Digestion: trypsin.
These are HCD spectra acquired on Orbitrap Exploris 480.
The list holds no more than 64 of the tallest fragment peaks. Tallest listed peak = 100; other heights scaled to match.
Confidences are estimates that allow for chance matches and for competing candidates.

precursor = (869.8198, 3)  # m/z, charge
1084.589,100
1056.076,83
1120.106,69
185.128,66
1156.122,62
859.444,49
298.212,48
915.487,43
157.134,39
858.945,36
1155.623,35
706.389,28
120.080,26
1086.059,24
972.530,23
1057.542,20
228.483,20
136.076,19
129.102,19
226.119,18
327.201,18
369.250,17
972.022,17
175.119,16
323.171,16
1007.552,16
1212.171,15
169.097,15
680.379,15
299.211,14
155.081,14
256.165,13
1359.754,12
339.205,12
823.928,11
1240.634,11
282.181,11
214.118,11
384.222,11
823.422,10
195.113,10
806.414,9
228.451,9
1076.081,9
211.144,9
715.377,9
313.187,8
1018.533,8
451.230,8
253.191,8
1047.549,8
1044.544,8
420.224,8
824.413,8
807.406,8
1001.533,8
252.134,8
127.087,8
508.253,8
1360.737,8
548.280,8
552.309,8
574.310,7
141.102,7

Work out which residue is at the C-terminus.
Arginine (R)

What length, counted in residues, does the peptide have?
The peptide is 25 residues long.

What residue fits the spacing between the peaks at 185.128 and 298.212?
The gap amounts to 113.084; the matching residue is leucine or isoleucine (L/I) at residue mass 113.084.

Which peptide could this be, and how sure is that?
* ALLAAGPALIANGDELVAAVWPYRR [99%]

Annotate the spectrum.
internal GP-CO: 127.09
immonium Y: 136.08
internal PA-CO: 141.10
internal GP: 155.08
a2: 157.13
internal PA: 169.10
y1: 175.12
b2: 185.13
internal AGP: 226.12
internal LAA: 256.17
internal PAL: 282.18
b3: 298.21
internal LAAG: 313.19
internal GPAL: 339.21
b4: 369.25
y4-NH3: 574.31
y11 2+: 680.38
y14 2+: 823.42
y14 2+ isotope: 823.93
y15 2+: 858.95
y15 2+ isotope: 859.44
y16 2+: 915.49
y17 2+: 972.02
y17 2+ isotope: 972.53
y8-NH3: 1001.53
y18 2+: 1007.55
y19-NH3 2+: 1047.55
y19 2+: 1056.08
y20-NH3 2+: 1076.08
y20 2+: 1084.59
y21 2+: 1120.11
y22 2+: 1155.62
y22 2+ isotope: 1156.12
y23 2+: 1212.17
y11: 1359.75

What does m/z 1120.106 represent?
The ion observed at m/z 1120.106 is y21 2+. It represents the last 21 residues (AGPALIANGDELVAAVWPYRR), charge 2+.